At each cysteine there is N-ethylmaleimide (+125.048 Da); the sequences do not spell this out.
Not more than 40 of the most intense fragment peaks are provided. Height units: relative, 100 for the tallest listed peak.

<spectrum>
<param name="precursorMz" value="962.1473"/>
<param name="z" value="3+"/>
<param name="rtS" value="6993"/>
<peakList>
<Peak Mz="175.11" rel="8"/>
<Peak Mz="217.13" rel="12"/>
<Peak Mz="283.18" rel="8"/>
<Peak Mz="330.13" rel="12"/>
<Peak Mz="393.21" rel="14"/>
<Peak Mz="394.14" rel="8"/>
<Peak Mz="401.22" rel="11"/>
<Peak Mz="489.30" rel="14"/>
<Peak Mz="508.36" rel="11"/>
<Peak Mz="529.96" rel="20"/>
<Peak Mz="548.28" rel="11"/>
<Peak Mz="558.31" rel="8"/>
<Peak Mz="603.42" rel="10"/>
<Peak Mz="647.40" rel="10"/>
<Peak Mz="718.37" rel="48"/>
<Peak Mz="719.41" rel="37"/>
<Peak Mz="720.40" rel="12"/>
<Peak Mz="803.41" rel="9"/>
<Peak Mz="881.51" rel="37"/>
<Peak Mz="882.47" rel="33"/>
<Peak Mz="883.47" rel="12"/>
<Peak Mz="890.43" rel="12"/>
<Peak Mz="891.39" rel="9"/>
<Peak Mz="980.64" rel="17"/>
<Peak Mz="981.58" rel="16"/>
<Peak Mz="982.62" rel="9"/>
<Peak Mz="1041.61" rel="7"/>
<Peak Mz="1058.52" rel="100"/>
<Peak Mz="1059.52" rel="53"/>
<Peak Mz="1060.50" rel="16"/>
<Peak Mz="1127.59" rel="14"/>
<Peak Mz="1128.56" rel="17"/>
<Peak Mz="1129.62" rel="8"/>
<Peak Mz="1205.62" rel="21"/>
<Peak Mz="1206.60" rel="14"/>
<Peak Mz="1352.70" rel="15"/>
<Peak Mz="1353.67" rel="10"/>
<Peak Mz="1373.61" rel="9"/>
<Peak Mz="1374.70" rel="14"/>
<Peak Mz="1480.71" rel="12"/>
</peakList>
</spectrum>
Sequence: SEIAFVATGTNLSLQFFPASWQGEQR
Chance of being right: 99%
Modified residues: none
Elemental formula: C131H194N34O40
Monoisotopic mass: 2883.4192 Da
Cleavages seen: 14 of 25
Measured neutral mass: 2883.420 Da
Order not fixed by the main ion series: S1-E2, T8-L14, P18-A19, W21-Q22, G23-Q25
Peak assignments:
175.11 → y1+
217.13 → b2+
330.13 → b3+
401.22 → b4+
489.30 → y4+
529.96 → y9++
548.28 → b5+
603.42 → y10++
647.40 → b6+
718.37 → b7+
803.41 → y6+
890.43 → y7+
891.39 → y7+ M+1
1058.52 → y9+
1059.52 → y9+ M+1
1205.62 → y10+
1206.60 → y10+ M+1
1352.70 → y11+
1353.67 → y11+ M+1
1480.71 → y12+

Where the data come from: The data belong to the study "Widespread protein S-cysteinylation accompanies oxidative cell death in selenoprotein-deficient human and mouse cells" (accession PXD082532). The study covers Homo sapiens and Mus musculus. The sample: extract: in-gel tryptic digest. Proteolysis: trypsin. Recorded with HCD fragmentation (instrument: Orbitrap Fusion Lumos). The fragment scans are low resolution (about ±0.5 m/z).